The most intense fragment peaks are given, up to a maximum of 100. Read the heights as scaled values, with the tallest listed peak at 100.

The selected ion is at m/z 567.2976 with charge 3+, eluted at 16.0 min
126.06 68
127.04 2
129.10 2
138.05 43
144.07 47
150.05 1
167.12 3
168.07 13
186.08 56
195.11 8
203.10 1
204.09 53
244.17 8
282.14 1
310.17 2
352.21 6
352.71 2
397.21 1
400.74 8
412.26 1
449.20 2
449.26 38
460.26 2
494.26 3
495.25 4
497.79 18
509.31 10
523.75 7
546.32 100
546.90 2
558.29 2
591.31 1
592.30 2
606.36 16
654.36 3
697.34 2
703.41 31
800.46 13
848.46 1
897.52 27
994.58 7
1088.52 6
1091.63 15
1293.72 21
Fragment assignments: y1-H2O (129.10) | ox HexNAc fragment (138.05) | ox HexNAc fragment (144.07) | int(PP-CO) (167.12) | ox HexNAc-2H2O (168.07) | ox HexNAc-H2O (186.08) | int(PP) (195.11) | b2 (203.10) | ox HexNAc (204.09) | y2 (244.17) | b3-H2O (282.14) | y7²⁺ (352.21) | b4 (397.21) | y8²⁺ (400.74) | y4 (412.26) | y9²⁺ (449.26) | int(PPPPA) (460.26) | b5 (494.26) | y10²⁺ (497.79) | y5 (509.31) | y11²⁺ (546.32) | b6 (591.31) | y6 (606.36) | y7 (703.41) | y8 (800.46) | y9 (897.52) | y10 (994.58) | y11 (1091.63) | Y0 (1293.72)
Top candidate: TTPPPPPPPPAPK with O-linked sugar of composition HexNAc2 (+406.159 Da) (unlocalised)
P(correct): 0.90
Other possibilities: n/a

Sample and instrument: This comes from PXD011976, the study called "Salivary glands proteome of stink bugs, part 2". In terms of species, the sample is from Nezara viridula. The sample: material: salivary glands; sex and stage: mature female; extract: soluble protein extract, trypsin digest. The protease here was trypsin. The measurements were made on Q Exactive Plus.